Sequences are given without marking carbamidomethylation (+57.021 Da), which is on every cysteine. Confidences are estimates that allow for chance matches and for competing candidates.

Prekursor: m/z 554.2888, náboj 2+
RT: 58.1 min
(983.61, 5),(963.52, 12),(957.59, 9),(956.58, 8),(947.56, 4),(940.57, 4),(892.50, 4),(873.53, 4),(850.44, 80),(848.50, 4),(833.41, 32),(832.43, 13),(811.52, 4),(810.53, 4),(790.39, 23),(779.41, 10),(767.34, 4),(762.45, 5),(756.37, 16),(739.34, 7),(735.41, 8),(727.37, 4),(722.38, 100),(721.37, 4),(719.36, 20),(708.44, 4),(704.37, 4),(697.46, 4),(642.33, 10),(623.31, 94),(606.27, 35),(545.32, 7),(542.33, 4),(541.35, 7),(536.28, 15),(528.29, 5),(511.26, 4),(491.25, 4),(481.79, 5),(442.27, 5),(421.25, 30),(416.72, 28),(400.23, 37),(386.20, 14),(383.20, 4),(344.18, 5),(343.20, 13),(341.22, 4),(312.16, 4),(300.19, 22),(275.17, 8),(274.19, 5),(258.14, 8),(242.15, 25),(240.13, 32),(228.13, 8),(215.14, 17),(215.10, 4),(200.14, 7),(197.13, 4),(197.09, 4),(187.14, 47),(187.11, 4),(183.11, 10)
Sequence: [+43.0058]-TIQVSDFVR, strong, 90%
Modified residues: carbamylation on the N-terminus
Calculated mass: 1106.5720 Da
Neutral mass: 1106.563 Da
Order not fixed by the main ion series: V8-R9
Annotated peaks:
| m/z | ion |
|---|---|
| 187.11 | VS internal |
| 200.14 | QV-CO internal |
| 228.13 | QV internal |
| 240.13 | b2-H2O |
| 242.15 | IQ internal |
| 258.14 | b2 |
| 274.19 | y2 |
| 312.16 | y5++ |
| 341.22 | IQV internal |
| 386.20 | b3 |
| 416.72 | y7-H2O++ |
| 421.25 | y3 |
| 536.28 | y4 |
| 623.31 | y5 |
| 704.37 | y6-H2O |
| 722.38 | y6 |
| 832.43 | y7-H2O |
| 833.41 | y7-NH3 |
| 850.44 | y7 |
| 963.52 | y8 |

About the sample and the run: Biological source: Homo sapiens. The digesting enzyme was trypsin. These are HCD spectra.